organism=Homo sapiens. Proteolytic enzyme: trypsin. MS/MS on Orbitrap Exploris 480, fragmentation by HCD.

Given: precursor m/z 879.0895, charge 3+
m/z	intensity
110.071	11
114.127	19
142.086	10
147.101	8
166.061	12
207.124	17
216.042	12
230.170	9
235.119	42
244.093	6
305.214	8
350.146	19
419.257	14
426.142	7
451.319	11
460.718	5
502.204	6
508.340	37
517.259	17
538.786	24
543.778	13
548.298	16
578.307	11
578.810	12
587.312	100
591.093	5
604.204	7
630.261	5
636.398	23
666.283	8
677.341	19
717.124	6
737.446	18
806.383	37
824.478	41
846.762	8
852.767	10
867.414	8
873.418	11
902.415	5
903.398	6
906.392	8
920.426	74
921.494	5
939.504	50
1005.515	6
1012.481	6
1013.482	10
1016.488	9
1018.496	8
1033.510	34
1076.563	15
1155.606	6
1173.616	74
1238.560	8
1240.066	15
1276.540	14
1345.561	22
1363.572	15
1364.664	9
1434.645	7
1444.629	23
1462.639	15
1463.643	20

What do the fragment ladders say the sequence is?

The precursor ion (m/z 879.0895, charge 3+) has a neutral mass of 2634.247 Da.

In the y series, reading runs from the C-terminus and begins at water plus a proton (19.018):
y1 451.319: +432.301 = K(+304.21)
y2 508.340: +57.021 = G
y3 636.398: +128.058 = Q
y4 737.446: +101.048 = T
y5 824.478: +87.032 = S
y6 939.504: +115.026 = D
y7 1076.563: +137.059 = H
y8 1173.616: +97.053 = P
What is left from the last y ion to MH+: 1461.64 = an unread stretch

Here is the b series, read from the N-terminus and starting from a proton (1.007):
b1 419.257: +418.250 = N with the terminal +304.21
b2 548.298: +129.041 = E
b3 677.341: +129.043 = E
b4 806.383: +129.042 = E
b5 920.426: +114.043 = N
b6 1033.510: +113.084 = L/I
b7 1276.540: +243.030 = Y(+79.97)
b8 1363.572: +87.032 = S
b9 1462.639: +99.067 = V

For the matched peptide, [TMTpro]-NEEENIY[Phospho]SVPHDSTQGK[TMTpro], the calculated mass is 2634.246 Da. The mass differences alone cannot distinguish L from I.

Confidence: 99%
Assigned peaks: 110.07 is imm(H), 207.12 is internal PH-CO, 216.04 is imm(Y(ph)), 235.12 is internal PH, 244.09 is internal EN, 305.21 is intact tag, 350.15 is internal PHD, 419.26 is b1, 451.32 is y1, 508.34 is y2, 538.79 is y7^2, 548.30 is b2, 578.31 is y8-H2O^2, 578.81 is y8-H2O^2 isotope, 587.31 is y8^2, 636.40 is y3, 666.28 is internal PHDSTQ, 677.34 is b3, 737.45 is y4, 806.38 is b4, 824.48 is y5, 873.42 is parent-NH3^3, 902.42 is b5-H2O, 903.40 is b5-NH3, 906.39 is b12^2, 920.43 is b5, 921.49 is y6-H2O, 939.50 is y6, 1005.52 is a6, 1016.49 is b6-NH3, 1033.51 is b6, 1076.56 is y7, 1155.61 is y8-H2O, 1173.62 is y8, 1276.54 is b7, 1345.56 is b8-H2O, 1363.57 is b8, 1434.65 is a9, 1444.63 is b9-H2O, 1462.64 is b9, 1463.64 is b9 isotope